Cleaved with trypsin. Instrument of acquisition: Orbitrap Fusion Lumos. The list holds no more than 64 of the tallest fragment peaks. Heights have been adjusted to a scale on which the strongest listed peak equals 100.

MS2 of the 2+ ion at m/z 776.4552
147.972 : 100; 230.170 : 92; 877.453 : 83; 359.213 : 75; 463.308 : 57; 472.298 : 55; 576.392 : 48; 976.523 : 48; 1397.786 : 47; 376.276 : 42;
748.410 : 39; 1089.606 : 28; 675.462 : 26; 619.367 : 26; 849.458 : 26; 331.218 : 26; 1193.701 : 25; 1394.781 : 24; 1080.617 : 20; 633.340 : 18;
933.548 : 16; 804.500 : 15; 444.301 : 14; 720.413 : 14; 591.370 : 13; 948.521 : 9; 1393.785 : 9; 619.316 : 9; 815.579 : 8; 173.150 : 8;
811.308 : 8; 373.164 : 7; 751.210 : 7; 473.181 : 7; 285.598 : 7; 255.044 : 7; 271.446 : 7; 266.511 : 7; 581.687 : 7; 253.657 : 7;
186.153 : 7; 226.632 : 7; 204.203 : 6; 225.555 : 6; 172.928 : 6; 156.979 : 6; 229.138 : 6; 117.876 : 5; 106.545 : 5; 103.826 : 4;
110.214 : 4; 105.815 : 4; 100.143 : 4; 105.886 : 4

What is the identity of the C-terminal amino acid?
That is lysine (K).

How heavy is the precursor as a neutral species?
The calculation (m/z − 1.00728) × 2 returns 1550.896 Da.

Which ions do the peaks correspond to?
376.28 = y1 +K[TMT6plex] | 463.31 = y2 +S | 576.39 = y3 +I | 675.46 = y4 +V | 804.50 = y5 +E | 933.55 = y6 +E | 1080.62 = y7 +F | 1193.70 = y8 +L | 359.21 = b1 +[TMT6plex]-E | 472.30 = b2 +L | 619.37 = b3 +F | 748.41 = b4 +E | 877.45 = b5 +E | 976.52 = b6 +V | 1089.61 = b7 +I | 331.22 = a1 | 444.30 = a2 | 591.37 = a3 | 720.41 = a4 | 849.46 = a5 | 948.52 = a6 | 230.17 = intact tag

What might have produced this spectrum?
[TMT6plex]-ELFEEVISK[TMT6plex]
How sure: confident, 99%

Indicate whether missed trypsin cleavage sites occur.
No missed cleavages.

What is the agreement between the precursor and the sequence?
From the calculated m/z, 776.4554, an error of -0.2 ppm follows.

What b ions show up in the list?
b1, b2, b3, b4, b5, b6 and b7.